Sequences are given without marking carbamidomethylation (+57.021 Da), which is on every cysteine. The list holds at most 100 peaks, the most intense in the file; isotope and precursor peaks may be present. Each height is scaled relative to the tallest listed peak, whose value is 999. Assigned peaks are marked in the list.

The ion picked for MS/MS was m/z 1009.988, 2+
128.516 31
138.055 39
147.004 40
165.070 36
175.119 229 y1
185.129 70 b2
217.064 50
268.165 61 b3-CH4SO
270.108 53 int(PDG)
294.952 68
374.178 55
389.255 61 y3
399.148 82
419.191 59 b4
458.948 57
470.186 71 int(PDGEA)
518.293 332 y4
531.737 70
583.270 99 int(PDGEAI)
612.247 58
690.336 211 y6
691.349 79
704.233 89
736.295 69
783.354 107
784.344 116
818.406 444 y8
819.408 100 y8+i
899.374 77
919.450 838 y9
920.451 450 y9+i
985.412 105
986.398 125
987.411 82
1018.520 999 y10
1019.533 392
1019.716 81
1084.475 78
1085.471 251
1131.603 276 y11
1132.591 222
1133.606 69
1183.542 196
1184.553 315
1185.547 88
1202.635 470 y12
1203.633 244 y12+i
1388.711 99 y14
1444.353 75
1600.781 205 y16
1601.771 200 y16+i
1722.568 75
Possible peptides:
  LAM(+15.99)SPDGEAIVTGAGDETLR | almost certain
Mods: oxidation on M3
Chemical formula: C83H139N23O33S
Calculated mass: 2017.9626 Da
Cleavages seen: 12 of 19
Protein's organism: Homo sapiens
Observed mass: 2017.961 Da

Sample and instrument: Organism: Homo sapiens. The peptide ions were fragmented by HCD.